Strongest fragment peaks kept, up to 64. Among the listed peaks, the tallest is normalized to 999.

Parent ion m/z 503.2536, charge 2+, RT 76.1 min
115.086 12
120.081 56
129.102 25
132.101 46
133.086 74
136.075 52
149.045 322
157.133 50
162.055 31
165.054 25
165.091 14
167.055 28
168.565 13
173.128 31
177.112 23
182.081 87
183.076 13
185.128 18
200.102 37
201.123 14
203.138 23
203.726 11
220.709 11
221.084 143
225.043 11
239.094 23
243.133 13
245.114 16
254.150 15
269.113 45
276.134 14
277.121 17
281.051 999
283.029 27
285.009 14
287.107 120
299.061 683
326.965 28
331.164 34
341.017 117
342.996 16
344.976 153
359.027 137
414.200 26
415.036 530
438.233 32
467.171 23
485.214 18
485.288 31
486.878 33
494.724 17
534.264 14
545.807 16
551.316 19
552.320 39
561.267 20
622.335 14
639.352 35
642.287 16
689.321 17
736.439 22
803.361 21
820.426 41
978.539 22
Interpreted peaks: 120.08 [F immonium]; 132.10 [y1]; 157.13 [a2]; 185.13 [b2]; 203.14 [y2]; 414.20 [b4]; 561.27 [b5]; 689.32 [b6]; 803.36 [b7]
Suggested sequence: LANDFQNAL
Reliability: 90%
Not ruled out: -
Mods: none
Elemental formula: C44H68N12O15
Error: -0.1 ppm
Intensity explained: 6%
Bonds covered: 6 of 8
Neutral mass: 1004.493 Da

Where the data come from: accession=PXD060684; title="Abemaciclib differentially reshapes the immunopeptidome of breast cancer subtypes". The biological source of the sample is Homo sapiens. Sample details: strain: CAMA-1; material: cell line; health: breast adenocarcinoma (HR+); treatment: abemaciclib. The experiment did not involve protease digestion of the sample. Measurements were performed with LTQ FT as the instrument.